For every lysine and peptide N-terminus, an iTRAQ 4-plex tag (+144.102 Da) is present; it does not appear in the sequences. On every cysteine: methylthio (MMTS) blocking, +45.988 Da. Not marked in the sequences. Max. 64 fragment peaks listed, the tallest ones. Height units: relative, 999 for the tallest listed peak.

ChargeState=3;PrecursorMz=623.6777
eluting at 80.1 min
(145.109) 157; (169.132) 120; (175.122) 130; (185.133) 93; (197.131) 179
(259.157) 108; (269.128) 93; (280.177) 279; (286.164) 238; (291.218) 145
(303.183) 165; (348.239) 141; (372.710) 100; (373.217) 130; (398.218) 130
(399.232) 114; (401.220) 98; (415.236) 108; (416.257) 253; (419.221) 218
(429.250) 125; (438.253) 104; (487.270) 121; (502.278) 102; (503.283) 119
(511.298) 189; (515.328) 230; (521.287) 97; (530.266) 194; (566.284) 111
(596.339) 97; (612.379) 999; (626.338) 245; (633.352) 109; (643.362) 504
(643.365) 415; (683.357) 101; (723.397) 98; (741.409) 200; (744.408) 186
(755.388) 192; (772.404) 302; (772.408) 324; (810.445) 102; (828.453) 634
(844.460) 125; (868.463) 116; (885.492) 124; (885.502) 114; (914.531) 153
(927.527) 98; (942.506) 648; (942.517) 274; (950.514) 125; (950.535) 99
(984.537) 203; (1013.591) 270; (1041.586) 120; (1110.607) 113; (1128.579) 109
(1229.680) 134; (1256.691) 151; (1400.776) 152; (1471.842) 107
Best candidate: NRIDELGVSEPVIQR
Confidence in the match: near certain
Other possibilities: -
Modifications: only the fixed ones
Intensity explained: 47%
Backbone bonds with an ion: 11 of 14
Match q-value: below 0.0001
From protein: Protein translocase subunit SecD (secD, A0A2W1KC66)
Residues: 233-247
Organism: Acidithiobacillus ferrooxidans
Measured neutral mass: 1868.011 Da
Interpreted peaks:
y_5 612.379
y_7 828.453
b_4 643.365
b_5 772.408
b_7 942.517
a_8 1013.591
y_3 416.257
b_4-NH3 626.338
y_4 515.328
y_9 984.537
b_5-NH3 755.388
a_5 744.408
y_2 303.183
intact tag 145.109
y_1 175.122
b_6 885.492
b_8 1041.586
b_6-NH3 868.463
y_3-NH3 399.232
b_9-H2O 1110.607
b_1 259.157
y_7-H2O 810.445
y_8 927.527
b_8++ 521.287

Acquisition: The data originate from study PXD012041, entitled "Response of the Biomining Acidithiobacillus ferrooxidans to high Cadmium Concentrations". Sampled organism(s): Acidithiobacillus ferrooxidans ATCC 53993. Experimental condition: strain: ATCC 53993; material: cells; itraq mix: control (114), adapted to 100 mM CdSO4 (115), 60 min shock in 75 mM CdSO4 (116). The protein sample was treated with trypsin for digestion. Instrument for these spectra: TripleTOF 5600.